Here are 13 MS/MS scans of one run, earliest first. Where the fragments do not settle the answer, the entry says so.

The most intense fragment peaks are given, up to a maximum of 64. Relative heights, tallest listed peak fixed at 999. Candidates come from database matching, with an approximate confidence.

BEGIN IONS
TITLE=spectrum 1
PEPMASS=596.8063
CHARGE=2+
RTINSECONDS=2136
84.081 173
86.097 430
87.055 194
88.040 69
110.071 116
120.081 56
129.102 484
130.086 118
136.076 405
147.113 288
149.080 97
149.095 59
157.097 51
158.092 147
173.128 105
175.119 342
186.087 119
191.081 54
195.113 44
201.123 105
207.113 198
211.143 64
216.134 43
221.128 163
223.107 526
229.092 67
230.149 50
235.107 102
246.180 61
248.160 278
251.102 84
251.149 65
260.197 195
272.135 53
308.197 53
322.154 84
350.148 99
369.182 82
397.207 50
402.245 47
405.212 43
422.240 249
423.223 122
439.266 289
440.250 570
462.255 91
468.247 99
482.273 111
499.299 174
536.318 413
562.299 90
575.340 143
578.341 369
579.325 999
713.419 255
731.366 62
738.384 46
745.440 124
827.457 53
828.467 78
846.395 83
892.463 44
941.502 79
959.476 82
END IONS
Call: NANM[+15.9949]GIISDIK selected as M+1, more likely than not or NANM[+15.9949]GLISDIK selected as M+1, less likely
The I/L forms fit the peaks equally well.
Measured neutral mass: 1191.598 Da (M+1 peak)
What each peak is under the best match:
84.081  Imm-K-NH3
86.097  Imm-L/I
87.055  a1
88.040  Imm-D
129.102  y1-H2O
130.086  y1-NH3
147.113  y1
158.092  a2
186.087  b2
260.197  y2
272.135  a3
462.255  y4
575.340  y5
745.440  y7

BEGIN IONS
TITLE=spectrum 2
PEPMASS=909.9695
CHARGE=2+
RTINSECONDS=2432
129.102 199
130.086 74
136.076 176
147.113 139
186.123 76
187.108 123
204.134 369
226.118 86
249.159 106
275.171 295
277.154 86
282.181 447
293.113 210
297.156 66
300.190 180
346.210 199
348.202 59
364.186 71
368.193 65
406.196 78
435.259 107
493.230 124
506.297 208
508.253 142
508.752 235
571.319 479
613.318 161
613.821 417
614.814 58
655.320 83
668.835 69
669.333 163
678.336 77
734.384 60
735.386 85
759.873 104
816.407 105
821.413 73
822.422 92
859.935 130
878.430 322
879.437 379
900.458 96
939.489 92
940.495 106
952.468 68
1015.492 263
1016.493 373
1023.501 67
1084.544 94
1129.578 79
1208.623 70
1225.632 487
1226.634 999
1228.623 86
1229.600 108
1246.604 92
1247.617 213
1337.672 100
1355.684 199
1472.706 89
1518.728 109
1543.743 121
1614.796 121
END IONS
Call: VSLYEPIHGSYPQAAGK selected as M+2, almost certain
Mods: none; Elemental formula: C83H125N21O25; Calculated monoisotopic mass: 1815.9155 Da; Bonds covered: 12 of 16; Measured neutral mass: 1817.924 Da (M+2 peak); Residues the ladder does not order: V1-S2, Y4-E5, P6-I7, P12-Q13
What each peak is:
129.102  y1-H2O
130.086  y1-NH3
136.076  Imm-Y
147.113  y1
186.123  y2-H2O
187.108  b2
204.134  y2
226.118  PQ internal
249.159  LY-CO internal
275.171  y3
277.154  LY internal
282.181  b3-H2O
293.113  YE internal
297.156  PQA internal
300.190  b3
346.210  y4
348.202  PIH internal
364.186  SLY internal
368.193  PQAA internal
406.196  LYE internal
493.230  SLYE internal
508.253  y10++
508.752  y10++ isotope
571.319  y6
613.318  y12++
613.821  y12++ isotope
655.320  PIHGSY internal
668.835  y13-H2O++
669.333  y13-NH3++
734.384  y7
735.386  y7 isotope
821.413  y8
822.422  y8 isotope
878.430  y9
879.437  y9 isotope
900.458  parent-NH3++
939.489  b8
940.495  b8 isotope
1015.492  y10
1016.493  y10 isotope
1225.632  y12
1226.634  y12 isotope
1246.604  b11
1247.617  b11 isotope

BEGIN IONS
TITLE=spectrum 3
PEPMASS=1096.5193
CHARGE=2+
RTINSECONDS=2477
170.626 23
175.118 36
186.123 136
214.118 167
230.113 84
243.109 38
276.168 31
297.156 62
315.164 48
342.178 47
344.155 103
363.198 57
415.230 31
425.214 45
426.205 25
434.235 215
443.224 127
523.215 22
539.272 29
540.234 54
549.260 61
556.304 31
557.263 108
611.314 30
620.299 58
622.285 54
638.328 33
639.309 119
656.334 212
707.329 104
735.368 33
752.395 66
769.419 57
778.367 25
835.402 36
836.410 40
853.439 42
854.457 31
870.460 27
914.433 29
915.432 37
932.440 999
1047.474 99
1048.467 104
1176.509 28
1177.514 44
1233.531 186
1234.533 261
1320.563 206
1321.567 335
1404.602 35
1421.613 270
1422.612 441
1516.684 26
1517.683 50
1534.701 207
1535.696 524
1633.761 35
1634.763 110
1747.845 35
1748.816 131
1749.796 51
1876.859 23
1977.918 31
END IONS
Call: NVTQNVLTSGEN[+0.9840]PGASADASTR selected as M+2, highly likely
Mods: deamidation on N12; Elemental formula: C87H144N28O38; Calculated monoisotopic mass: 2189.0196 Da; Bonds covered: 19 of 21; Measured neutral mass: 2191.024 Da (M+2 peak); Residues the ladder does not order: N1-V2, P13-G14
What each peak is:
175.118  y1
186.123  a2
214.118  b2
230.113  TQ internal
243.109  QN internal
276.168  y2
297.156  b3-H2O
315.164  b3
342.178  QNV internal
344.155  TQN internal
363.198  y3
415.230  a4
425.214  b4-H2O
434.235  y4
443.224  b4
549.260  y5
557.263  b5
620.299  y6
638.328  b6-H2O
639.309  b6-NH3
656.334  b6
707.329  y7
752.395  b7-NH3
769.419  b7
778.367  y8
853.439  b8-NH3
870.460  b8
914.433  y10-H2O
915.432  y10-H2O isotope
932.440  y10
1047.474  y11
1176.509  y12
1177.514  y12 isotope
1233.531  y13
1234.533  y13 isotope
1320.563  y14
1321.567  y14 isotope
1421.613  y15
1422.612  y15 isotope
1516.684  y16-H2O
1517.683  y16-H2O isotope
1534.701  y16
1535.696  y16 isotope
1633.761  y17
1634.763  y17 isotope

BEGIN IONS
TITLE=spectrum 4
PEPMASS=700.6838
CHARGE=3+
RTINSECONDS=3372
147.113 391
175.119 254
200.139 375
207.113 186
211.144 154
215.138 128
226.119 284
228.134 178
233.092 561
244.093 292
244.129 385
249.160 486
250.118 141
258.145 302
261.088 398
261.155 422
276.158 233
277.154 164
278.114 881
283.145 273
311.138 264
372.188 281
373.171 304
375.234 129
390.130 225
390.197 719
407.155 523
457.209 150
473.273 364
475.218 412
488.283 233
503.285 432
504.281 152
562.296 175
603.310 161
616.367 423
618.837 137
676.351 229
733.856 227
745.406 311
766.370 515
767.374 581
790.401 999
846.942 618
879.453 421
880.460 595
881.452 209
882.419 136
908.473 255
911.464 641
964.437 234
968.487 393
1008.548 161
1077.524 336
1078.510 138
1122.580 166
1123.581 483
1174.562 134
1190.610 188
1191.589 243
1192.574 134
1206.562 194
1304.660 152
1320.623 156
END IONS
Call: YNEIIDRESAYEILNEK selected as M+1, almost certain
Mods: none; Elemental formula: C92H143N23O33; Calculated monoisotopic mass: 2098.0219 Da; Bonds covered: 13 of 16; Measured neutral mass: 2099.030 Da (M+1 peak); Residues the ladder does not order: R7-A10
What each peak is:
147.113  y1
200.139  LN-CO internal
228.134  LN internal
244.093  NE internal
250.118  a2
258.145  y2-H2O
261.088  b2-NH3
276.158  y2
278.114  b2
372.188  y3-H2O
373.171  y3-NH3
390.130  b3-NH3
390.197  y3
407.155  b3
503.285  y4
616.367  y5
676.351  y11++
733.856  y12++
745.406  y6
790.401  y13++
846.942  y14++
908.473  y7
911.464  y15++
968.487  y16++

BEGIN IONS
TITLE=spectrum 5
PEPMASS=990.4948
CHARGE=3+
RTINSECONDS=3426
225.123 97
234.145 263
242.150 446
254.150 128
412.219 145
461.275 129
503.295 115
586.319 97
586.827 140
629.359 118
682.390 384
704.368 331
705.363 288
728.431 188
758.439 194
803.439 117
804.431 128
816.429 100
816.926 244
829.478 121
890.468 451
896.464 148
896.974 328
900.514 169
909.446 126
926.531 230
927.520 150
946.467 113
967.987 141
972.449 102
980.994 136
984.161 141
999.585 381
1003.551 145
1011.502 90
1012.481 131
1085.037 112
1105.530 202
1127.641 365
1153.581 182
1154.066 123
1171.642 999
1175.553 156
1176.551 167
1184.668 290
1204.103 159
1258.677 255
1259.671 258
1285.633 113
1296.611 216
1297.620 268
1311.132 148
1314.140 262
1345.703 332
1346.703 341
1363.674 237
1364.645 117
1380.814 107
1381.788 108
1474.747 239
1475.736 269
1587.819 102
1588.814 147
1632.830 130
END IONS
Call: LQVGYTHFNDYRN[+0.9840]PFSTPAPSINISK selected as M+2, more likely than not or LQVGYTHFN[+0.9840]DYRNPFSTPAPSINISK selected as M+2, less likely
Measured neutral mass: 2968.463 Da (M+2 peak)
What each peak is under the best match:
225.123  b2-NH3
234.145  y2
242.150  b2
412.219  PSIN internal
461.275  y4
758.439  y7
829.478  y8
896.974  y16++
909.446  y24+++
926.531  y9
946.467  b8
984.161  parent-NH3+++
1011.502  y18++
1012.481  b17-H2O++
1085.037  y19++
1105.530  b19++
1153.581  y20++
1154.066  b20++
1175.553  b10
1176.551  b10 isotope
1204.103  y21++
1285.633  y22++
1311.132  b23++
1314.140  y23++
1363.674  y24++

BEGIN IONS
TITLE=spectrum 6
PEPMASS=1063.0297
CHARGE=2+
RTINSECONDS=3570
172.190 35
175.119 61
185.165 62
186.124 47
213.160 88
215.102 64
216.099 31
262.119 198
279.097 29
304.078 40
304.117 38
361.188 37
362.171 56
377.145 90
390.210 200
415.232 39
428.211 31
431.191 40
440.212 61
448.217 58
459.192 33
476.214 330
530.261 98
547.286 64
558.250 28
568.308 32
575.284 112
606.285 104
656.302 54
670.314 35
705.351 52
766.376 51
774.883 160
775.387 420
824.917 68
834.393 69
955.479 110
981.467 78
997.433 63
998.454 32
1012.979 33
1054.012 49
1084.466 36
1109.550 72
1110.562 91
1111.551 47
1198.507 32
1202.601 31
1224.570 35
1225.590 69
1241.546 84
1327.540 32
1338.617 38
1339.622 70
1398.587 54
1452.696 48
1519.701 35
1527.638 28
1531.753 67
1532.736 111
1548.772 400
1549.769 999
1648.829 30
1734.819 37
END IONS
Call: VDFNVPLN[+0.9840]DKFEVTDTNR selected as M+1, highly likely
Mods: deamidation on N8; Elemental formula: C93H142N24O33; Calculated monoisotopic mass: 2123.0171 Da; Bonds covered: 15 of 17; Measured neutral mass: 2124.045 Da (M+1 peak); Residues the ladder does not order: T14-D15, T16-N17
What each peak is:
175.119  y1
215.102  b2
216.099  TN internal
262.119  FN internal
361.188  FNV internal
362.171  b3
377.145  DFN internal
390.210  y3
448.217  a4
459.192  b4-NH3
476.214  b4
547.286  a5
558.250  b5-NH3
575.284  b5
606.285  y5
670.314  y11++
705.351  y6
766.376  y13-H2O++
775.387  y13++
824.917  y14++
834.393  y7
955.479  y16++
981.467  y8
998.454  b9-NH3
1012.979  y17++
1054.012  parent-NH3++
1109.550  y9
1110.562  y9 isotope
1224.570  y10
1339.622  y11
1452.696  y12
1531.753  y13-H2O
1532.736  y13-NH3
1549.769  y13
1648.829  y14
1734.819  b15

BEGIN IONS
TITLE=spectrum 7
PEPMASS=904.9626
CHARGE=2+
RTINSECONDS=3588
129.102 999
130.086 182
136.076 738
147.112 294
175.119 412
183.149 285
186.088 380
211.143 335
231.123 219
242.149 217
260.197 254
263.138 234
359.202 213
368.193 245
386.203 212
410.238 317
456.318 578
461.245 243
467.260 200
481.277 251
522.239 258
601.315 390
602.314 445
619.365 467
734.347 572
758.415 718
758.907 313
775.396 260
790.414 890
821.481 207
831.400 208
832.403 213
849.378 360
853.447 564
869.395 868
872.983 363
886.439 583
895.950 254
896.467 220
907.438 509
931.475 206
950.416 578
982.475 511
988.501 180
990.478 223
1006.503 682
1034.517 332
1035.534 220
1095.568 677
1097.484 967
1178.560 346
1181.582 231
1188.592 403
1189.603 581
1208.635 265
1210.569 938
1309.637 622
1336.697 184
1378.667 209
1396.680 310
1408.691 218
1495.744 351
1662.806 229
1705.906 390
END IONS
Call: IGAASVVLFTDGTDQASR selected as M+1, highly likely or IGAASVVIFTDGTDQASR selected as M+1, less likely
The I/L forms fit the peaks equally well.
Mods: none; Elemental formula: C77H126N22O28; Calculated monoisotopic mass: 1806.9112 Da; Bonds covered: 11 of 17; Measured neutral mass: 1807.911 Da (M+1 peak); Residues the ladder does not order: I1-A3, G12-D14, Q15-S17
What each peak is under the best match:
175.119  y1
242.149  b3
461.245  y4
481.277  b6-H2O
734.347  y7
849.378  y8
895.950  parent-NH3++
950.416  y9
1097.484  y10
1210.569  y11
1309.637  y12
1408.691  y13
1495.744  y14

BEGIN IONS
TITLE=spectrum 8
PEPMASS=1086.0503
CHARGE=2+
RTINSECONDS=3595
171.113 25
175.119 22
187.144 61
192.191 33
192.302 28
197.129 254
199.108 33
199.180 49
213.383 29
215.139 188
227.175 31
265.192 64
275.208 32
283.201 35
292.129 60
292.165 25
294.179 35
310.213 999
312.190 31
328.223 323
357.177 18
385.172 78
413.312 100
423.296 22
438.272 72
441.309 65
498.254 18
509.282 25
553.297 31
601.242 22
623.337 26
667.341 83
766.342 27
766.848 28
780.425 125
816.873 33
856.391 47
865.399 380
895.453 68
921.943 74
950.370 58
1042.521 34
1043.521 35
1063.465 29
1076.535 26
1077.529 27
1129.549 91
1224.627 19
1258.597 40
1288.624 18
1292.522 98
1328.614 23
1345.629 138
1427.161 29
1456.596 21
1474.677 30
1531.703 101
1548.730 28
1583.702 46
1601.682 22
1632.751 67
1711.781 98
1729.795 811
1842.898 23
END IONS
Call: ITLLPTGESESFDINDYKK selected as M+1, almost certain
Mods: none; Elemental formula: C97H152N22O34; Calculated monoisotopic mass: 2169.0841 Da; Bonds covered: 16 of 18; Measured neutral mass: 2170.086 Da (M+1 peak); Residues the ladder does not order: I1-T2
What each peak is:
171.113  PT-CO internal
187.144  a2
197.129  b2-H2O
199.108  PT internal
199.180  LL-CO internal
215.139  b2
227.175  LL internal
275.208  y2
292.165  YK internal
294.179  LPT-H2O internal
310.213  b3-H2O
312.190  LPT internal
328.223  b3
385.172  PTGE internal
413.312  a4
423.296  b4-H2O
438.272  y3
441.309  b4
553.297  y4
667.341  y5
780.425  y6
816.873  y14++
856.391  y15-H2O++
865.399  y15++
895.453  y7
921.943  y16++
1042.521  y8
1043.521  y8 isotope
1129.549  y9
1258.597  y10
1345.629  y11
1474.677  y12
1531.703  y13
1632.751  y14
1711.781  y15-H2O
1729.795  y15

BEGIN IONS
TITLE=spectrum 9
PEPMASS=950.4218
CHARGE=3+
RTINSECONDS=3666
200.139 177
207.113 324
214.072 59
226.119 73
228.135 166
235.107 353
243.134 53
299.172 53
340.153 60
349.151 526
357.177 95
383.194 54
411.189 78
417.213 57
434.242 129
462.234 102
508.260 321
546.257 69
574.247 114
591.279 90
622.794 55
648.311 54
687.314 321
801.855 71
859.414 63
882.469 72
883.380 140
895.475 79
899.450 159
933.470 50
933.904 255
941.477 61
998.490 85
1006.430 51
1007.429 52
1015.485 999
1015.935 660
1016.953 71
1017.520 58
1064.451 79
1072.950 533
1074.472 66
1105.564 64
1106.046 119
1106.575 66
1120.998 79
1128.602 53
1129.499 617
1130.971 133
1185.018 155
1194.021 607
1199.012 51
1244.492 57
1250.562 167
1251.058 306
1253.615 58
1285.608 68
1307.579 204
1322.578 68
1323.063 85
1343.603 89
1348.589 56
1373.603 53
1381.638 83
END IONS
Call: YANLELDYTYNDENDPNRFYYR selected as M+1, almost certain
Mods: none; Elemental formula: C128H174N32O43; Calculated monoisotopic mass: 2847.2413 Da; Bonds covered: 12 of 21; Measured neutral mass: 2848.244 Da (M+1 peak); Residues the ladder does not order: Y1-A2, D7-Y8, N11-D12, N14-D15, P16-R18, F19-R22
What each peak is:
200.139  NL-CO internal
207.113  a2
228.135  NL internal
235.107  b2
243.134  LE internal
299.172  ANL internal
349.151  b3
357.177  NLE internal
434.242  a4
462.234  b4
508.260  y7++
574.247  b5-NH3
591.279  b5
622.794  y9++
648.311  y4
687.314  y10++
801.855  y12++
883.380  y13++
933.904  y14++
998.490  y7-NH3
1006.430  y15-H2O++
1064.451  y16-NH3++
1072.950  y16++
1129.499  y17++
1185.018  y18-H2O++
1194.021  y18++
1250.562  y19++
1251.058  y19++ isotope
1307.579  y20++

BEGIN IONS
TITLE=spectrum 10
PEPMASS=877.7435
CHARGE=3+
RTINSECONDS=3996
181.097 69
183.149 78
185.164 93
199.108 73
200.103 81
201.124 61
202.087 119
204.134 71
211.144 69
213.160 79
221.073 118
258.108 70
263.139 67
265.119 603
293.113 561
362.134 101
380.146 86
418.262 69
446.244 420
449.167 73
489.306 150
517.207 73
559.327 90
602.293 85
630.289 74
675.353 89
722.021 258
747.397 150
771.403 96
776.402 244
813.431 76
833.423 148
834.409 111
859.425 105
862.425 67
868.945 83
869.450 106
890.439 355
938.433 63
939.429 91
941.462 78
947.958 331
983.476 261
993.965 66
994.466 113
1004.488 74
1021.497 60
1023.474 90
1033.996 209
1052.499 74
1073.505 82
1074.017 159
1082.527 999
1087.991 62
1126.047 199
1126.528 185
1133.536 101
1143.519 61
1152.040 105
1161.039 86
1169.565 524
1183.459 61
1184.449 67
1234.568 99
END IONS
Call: YESSPTAN[+0.9840]NNPIYNLFETENRR selected as M+1, more likely than not or YESSPTANN[+0.9840]NPIYNLFETENRR selected as M+1, less likely
Measured neutral mass: 2630.209 Da (M+1 peak)
What each peak is under the best match:
181.097  PT-H2O internal
183.149  PI-CO internal
199.108  PT internal
211.144  PI internal
265.119  a2
293.113  b2
362.134  b3-H2O
380.146  b3
449.167  b4-H2O
675.353  y5
776.402  y12++
833.423  y13++
890.439  y14++
947.958  y15++
983.476  y16++
1033.996  y17++
1074.017  y18-NH3++
1082.527  y18++
1126.047  y19++
1161.039  y20-NH3++
1169.565  y20++

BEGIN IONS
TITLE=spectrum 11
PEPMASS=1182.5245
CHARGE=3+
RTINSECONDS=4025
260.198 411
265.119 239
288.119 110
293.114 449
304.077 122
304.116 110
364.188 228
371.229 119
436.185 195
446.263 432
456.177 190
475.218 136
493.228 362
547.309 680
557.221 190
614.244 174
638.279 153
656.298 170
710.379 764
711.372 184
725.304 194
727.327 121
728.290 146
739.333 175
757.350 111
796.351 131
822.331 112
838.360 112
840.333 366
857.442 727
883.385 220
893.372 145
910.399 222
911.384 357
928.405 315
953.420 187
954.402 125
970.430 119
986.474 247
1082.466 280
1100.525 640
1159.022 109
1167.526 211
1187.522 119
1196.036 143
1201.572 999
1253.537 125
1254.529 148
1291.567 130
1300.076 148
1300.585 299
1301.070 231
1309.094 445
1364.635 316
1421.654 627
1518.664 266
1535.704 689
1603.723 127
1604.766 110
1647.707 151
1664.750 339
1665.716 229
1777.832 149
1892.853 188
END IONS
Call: SIYEYTGNPEGPSQEDLENGYTNEFYTGEIK selected as M+1, almost certain
Mods: none; Elemental formula: C156H222N36O59; Calculated monoisotopic mass: 3543.5478 Da; Bonds covered: 21 of 30; Measured neutral mass: 3544.552 Da (M+1 peak); Residues the ladder does not order: S1-Y3, G7-N8, P9-E10, P12-E15, G28-E29, I30-K31
What each peak is:
260.198  y2
265.119  YT internal
288.119  TGE internal
293.114  YE internal
364.188  b3
371.229  y3-H2O
436.185  YTGN internal
446.263  y4
456.177  YEY internal
475.218  b4-H2O
493.228  b4
547.309  y5
557.221  YEYT internal
638.279  b5-H2O
656.298  b5
710.379  y6
739.333  b6-H2O
757.350  b6
796.351  b7-H2O
857.442  y7
910.399  b8-H2O
911.384  b8-NH3
928.405  b8
986.474  y8
1100.525  y9
1159.022  y20-NH3++
1167.526  y20++
1187.522  y21-NH3++
1196.036  y21++
1201.572  y10
1291.567  b12-NH3
1300.076  y23-H2O++
1300.585  y23-NH3++
1309.094  y23++
1364.635  y11
1421.654  y12
1518.664  y13-NH3
1535.704  y13
1647.707  y14-NH3
1664.750  y14
1777.832  y15
1892.853  y16

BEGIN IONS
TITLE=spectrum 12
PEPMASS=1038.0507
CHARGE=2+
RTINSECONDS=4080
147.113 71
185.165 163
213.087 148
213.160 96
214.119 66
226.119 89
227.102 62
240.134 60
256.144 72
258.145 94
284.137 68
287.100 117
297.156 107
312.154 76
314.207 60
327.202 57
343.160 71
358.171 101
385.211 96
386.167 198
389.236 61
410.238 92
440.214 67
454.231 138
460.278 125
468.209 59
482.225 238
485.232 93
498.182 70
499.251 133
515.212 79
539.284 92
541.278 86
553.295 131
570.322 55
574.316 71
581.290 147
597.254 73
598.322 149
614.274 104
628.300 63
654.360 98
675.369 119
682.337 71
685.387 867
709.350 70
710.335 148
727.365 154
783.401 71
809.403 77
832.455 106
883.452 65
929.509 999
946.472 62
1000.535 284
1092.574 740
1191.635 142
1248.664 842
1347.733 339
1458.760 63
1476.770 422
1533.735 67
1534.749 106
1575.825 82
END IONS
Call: LVGDNVEVGVYPFPQALEK selected as M+1, almost certain
Mods: none; Elemental formula: C96H148N22O29; Calculated monoisotopic mass: 2073.0783 Da; Bonds covered: 14 of 18; Measured neutral mass: 2074.087 Da (M+1 peak); Residues the ladder does not order: L1-V2, G3-D4, P14-Q15, L17-E18
What each peak is:
147.113  y1
185.165  a2
213.160  b2
214.119  NV internal
226.119  PQ internal
258.145  y2-H2O
287.100  GDN internal
297.156  PQA internal
343.160  NVE internal
385.211  b4
386.167  VGDN internal
389.236  y3
410.238  PQAL internal
460.278  y4
482.225  b5-NH3
499.251  b5
539.284  PQALE internal
541.278  PFPQA internal
570.322  y5-H2O
581.290  b6-NH3
598.322  b6
654.360  PFPQAL internal
685.387  y6
709.350  b7-H2O
710.335  b7-NH3
727.365  b7
809.403  b8-NH3
832.455  y7
883.452  b9
929.509  y8
1092.574  y9
1191.635  y10
1248.664  y11
1347.733  y12
1458.760  y13-H2O
1476.770  y13
1575.825  y14

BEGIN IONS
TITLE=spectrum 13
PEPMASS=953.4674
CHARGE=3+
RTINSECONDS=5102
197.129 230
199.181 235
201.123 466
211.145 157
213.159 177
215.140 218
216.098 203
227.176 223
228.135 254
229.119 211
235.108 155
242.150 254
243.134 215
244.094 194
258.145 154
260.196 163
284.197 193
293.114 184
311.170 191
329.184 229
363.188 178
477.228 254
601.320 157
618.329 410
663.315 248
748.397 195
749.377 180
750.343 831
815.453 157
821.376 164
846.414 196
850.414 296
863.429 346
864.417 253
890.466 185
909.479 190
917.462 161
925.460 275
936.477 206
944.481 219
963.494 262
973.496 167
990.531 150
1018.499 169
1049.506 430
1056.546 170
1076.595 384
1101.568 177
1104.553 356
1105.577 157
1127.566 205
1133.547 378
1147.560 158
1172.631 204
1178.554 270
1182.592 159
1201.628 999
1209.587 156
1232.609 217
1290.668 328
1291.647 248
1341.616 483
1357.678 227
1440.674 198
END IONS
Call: SLQSIQDSLTANSAVYEWISWNSEK selected as M+2, more likely than not or SLQSIQ[+0.9840]DSLTANSAVYEWISWNSEK selected as M+1, less likely
The 1 Da shift has two readings: isotope or deamidation.
Measured neutral mass: 2857.380 Da (M+2 peak)
What each peak is under the best match:
201.123  b2
258.145  y2-H2O
311.170  b3-H2O
329.184  b3
363.188  y3
477.228  y4
663.315  y5
750.343  y6
846.414  y7-NH3
863.429  y7
1049.506  y8
1127.566  b11-NH3
1178.554  y9
1341.616  y10
1440.674  y11

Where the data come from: Taxonomy: Maribacter sp. MAR_2009_72. Recorded for this sample: strain: MAR_2009_72 (DSM 29384); material: cells; medium: HaHa_100V with 0.3 g/L casamino acids; treatment: galactose; dose: 2 g/L; time: harvest at OD600 0.25. The digest was prepared with trypsin. These are HCD spectra acquired on Q Exactive HF.